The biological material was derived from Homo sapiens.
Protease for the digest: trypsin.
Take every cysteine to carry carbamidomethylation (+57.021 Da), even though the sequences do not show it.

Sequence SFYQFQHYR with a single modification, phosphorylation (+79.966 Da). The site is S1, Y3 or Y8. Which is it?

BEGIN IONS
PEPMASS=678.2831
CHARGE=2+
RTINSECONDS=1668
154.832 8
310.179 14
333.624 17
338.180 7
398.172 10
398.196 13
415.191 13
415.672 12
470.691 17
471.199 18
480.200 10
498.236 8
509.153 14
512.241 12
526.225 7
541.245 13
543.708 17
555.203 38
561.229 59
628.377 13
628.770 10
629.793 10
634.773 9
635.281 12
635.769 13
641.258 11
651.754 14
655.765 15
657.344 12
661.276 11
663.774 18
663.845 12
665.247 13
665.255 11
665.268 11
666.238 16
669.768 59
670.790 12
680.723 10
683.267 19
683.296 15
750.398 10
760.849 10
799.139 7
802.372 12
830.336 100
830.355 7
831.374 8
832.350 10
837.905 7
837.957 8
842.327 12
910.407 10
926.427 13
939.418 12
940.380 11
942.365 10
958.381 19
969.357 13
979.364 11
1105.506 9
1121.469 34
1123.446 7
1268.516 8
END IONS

Site = Y8; peptide = SFYQFQHY(ph)R. Ion evidence (y3 at 555.203, y4 at 683.267 and y5 at 830.336) fits Y8, not Y3. Localization to Y8 is in line with y3 at 555.203, y7++ at 561.229 and y5 at 830.336; localization to S1 is not.

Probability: 0.99
Assigned peaks: 555.203 (y3), 683.267 (y4), 830.336 (y5), 415.672 (y5++), 958.381 (y6), 1121.469 (y7), 561.229 (y7++), 1268.516 (y8), 634.773 (y8++), 398.172 (b3), 526.225 (b4), 665.255 (y4-H2O), 666.238 (y4-NH3), 333.624 (y4-NH3++), 498.236 (a4), 669.768 (p-NH3++), 509.153 (internal QHY(ph)), 635.281 (y8++ isotope)